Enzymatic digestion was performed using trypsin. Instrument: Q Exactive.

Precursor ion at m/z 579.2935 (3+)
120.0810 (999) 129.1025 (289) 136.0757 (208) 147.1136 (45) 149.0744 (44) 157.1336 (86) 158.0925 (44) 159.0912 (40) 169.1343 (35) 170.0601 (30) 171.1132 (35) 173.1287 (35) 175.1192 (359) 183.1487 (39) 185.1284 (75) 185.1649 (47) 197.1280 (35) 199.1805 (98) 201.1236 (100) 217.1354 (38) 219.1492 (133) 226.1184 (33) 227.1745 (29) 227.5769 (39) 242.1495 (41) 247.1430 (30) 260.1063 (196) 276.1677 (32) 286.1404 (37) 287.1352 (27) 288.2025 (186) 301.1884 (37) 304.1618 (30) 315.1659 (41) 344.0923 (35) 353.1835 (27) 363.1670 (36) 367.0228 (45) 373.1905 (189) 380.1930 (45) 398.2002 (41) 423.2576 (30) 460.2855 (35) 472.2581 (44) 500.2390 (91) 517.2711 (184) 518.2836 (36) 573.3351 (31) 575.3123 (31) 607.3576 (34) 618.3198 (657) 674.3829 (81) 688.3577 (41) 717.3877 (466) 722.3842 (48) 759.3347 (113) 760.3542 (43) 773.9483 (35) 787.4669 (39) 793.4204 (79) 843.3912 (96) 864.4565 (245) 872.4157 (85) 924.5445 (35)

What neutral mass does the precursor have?
From (m/z − 1.00728) × 3 we get 1734.859 Da.

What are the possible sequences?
{"MQLVGDDLFVTNVER": 0.99}

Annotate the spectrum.
120.08: immonium F; 158.09: y_1-NH3; 173.13: int. VT-CO; 175.12: y_1; 201.12: int. VT; 219.15: int. FV-CO; 242.15: int. QL; 247.14: int. FV; 260.11: b_2; 287.14: y_2-NH3; 304.16: y_2; 315.17: int. VTN; 373.19: b_3; 472.26: b_4; 517.27: y_4; 618.32: y_5; 717.39: y_6; 759.33: b_7; 864.46: y_7; 872.42: b_8